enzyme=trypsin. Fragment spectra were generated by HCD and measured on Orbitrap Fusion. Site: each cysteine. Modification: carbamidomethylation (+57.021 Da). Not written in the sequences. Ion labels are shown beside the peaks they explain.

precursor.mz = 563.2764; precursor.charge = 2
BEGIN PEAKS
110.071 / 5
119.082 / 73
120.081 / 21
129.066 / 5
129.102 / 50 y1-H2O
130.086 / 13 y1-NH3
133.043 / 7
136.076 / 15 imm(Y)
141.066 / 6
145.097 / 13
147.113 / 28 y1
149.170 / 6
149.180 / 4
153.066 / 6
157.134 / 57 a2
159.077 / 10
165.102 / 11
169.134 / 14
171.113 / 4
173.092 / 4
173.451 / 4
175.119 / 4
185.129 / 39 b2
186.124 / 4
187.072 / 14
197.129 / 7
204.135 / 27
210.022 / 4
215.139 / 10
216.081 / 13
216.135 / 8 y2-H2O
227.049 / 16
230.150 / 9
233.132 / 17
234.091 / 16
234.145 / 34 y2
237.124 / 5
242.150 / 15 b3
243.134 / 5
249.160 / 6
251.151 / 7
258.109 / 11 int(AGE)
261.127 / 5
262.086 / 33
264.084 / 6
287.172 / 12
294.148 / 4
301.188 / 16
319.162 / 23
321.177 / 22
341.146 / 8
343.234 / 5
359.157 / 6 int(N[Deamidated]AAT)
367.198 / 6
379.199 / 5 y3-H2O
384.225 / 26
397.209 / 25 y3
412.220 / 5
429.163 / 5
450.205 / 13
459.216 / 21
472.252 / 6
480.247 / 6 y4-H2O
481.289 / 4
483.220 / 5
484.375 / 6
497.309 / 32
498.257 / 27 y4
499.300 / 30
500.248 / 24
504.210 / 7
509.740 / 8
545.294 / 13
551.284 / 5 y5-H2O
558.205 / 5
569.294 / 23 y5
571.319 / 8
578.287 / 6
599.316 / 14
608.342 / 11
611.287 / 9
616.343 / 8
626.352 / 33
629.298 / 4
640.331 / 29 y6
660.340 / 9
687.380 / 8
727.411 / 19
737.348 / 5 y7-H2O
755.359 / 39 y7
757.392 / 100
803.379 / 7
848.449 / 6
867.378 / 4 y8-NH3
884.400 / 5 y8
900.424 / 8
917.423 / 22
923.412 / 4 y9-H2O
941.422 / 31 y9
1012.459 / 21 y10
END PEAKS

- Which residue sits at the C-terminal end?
  K, lysine.

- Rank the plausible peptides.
  IAGEN[Deamidated]AATYSK
Reliability: almost certain, 99%